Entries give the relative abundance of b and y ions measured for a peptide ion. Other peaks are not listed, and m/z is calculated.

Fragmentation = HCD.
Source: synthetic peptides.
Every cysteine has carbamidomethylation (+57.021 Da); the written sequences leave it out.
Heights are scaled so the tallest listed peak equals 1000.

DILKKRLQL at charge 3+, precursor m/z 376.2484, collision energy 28
(132.102 96) <y1+>, (229.118 108) <b2+>, (377.750 12) <b6++>, (393.271 385) <y6++>, (434.292 24) <b7++>, (449.813 1000) <y7++>
(498.322 108) <b8++>, (506.355 72) <y8++>, (529.346 60) <y4+>, (657.441 313) <y5+>, (785.536 84) <y6+>

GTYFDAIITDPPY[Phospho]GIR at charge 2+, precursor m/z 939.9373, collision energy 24
(175.119 30) <y1+>, (322.140 30) <b3+>, (584.235 50) <b5+>, (655.272 100) <b6+>, (685.307 30) <y5+>, (768.356 240) <b7+>
(779.371 30) <y13++>, (782.360 1000) <y6+>, (881.440 110) <b8+>, (897.387 120) <y7+>, (911.427 10) <y15++>, (982.488 50) <b9+>
(998.434 300) <y8+>, (1097.515 70) <b10+>, (1111.518 390) <y9+>, (1224.602 100) <y10+>, (1295.640 50) <y11+>, (1410.667 40) <y12+>

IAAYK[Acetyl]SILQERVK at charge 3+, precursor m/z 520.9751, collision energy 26
(185.128 130) <b2+>, (256.166 20) <b3+>, (386.737 10) <y6++>, (402.282 10) <y3+>, (486.795 30) <y8++>, (531.325 10) <y4+>
(571.848 100) <y9++>, (653.380 200) <y10++>, (659.383 40) <y5+>, (688.898 1000) <y11++>, (724.417 810) <y12++>, (772.468 40) <y6+>
(885.552 10) <y7+>, (972.584 50) <y8+>